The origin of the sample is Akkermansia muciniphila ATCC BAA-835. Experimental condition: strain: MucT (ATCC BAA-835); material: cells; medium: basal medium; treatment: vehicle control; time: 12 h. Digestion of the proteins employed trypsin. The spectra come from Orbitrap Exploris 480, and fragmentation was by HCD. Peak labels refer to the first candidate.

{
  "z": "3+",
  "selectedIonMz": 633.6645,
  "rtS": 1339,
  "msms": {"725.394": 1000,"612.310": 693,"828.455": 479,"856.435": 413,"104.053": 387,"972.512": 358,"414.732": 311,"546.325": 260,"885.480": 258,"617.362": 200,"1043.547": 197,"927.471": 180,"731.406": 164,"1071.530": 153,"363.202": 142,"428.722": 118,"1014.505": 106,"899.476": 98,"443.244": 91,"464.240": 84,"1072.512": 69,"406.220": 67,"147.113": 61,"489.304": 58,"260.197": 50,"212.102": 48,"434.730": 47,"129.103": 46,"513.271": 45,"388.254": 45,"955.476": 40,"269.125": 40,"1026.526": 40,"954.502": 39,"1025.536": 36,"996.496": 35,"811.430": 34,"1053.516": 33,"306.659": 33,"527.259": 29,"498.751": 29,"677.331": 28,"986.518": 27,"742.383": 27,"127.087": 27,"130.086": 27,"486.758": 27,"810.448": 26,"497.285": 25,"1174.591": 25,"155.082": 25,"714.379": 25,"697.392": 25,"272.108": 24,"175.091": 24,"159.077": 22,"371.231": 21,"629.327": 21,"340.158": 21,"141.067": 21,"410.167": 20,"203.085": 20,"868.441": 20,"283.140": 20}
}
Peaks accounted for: imm M at 104.05, int GP-CO at 127.09, y1-H2O at 129.10, y1-NH3 at 130.09, int AS-H2O at 141.07, y1 at 147.11, int GP at 155.08, int AS at 159.08, int MA-CO at 175.09, int MA at 203.09, int PN at 212.10, y2 at 260.20, int GPN at 269.13, int PNA at 283.14, b6^2 at 306.66, b7^2 at 363.20, y3-NH3 at 371.23, y3 at 388.25, y8-NH3^2 at 406.22, y8^2 at 414.73, b8^2 at 428.72, y9-NH3^2 at 434.73, y9^2 at 443.24, b9^2 at 464.24, y10^2 at 486.76, y4 at 489.30, b5 at 497.29, b10-H2O^2 at 498.75, y11-H2O^2 at 513.27, b11-H2O^2 at 527.26, y5 at 546.33, b6 at 612.31, y6 at 617.36, b14^2 at 677.33, y7-NH3 at 714.38, b7 at 725.39, y7 at 731.41, y15-H2O^2 at 742.38, y8-H2O at 810.45, y8-NH3 at 811.43, y8 at 828.46, b8 at 856.44, y9 at 885.48, a9 at 899.48, b9 at 927.47, y10-H2O at 954.50, y10-NH3 at 955.48, y10 at 972.51, b10-H2O at 996.50, b10 at 1014.51, y11-H2O at 1025.54, y11-NH3 at 1026.53, y11 at 1043.55, b11-H2O at 1053.52, b11 at 1071.53, y12 at 1174.59
Interpretation: RPSGVDIMASGPNAGTQLK (prob. 99%)
Elemental formula: C79H135N25O27S | Calculated monoisotopic mass: 1897.9680 Da | Error: +1.9 ppm | Backbone bonds with an ion: 14 of 18 | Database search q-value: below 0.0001 | From protein: exo-alpha-sialidase (Amuc_0625, B2UPI5) | Residues: 190-208 | Taxon: Akkermansia muciniphila | Residues whose order the peaks leave open: R1-V5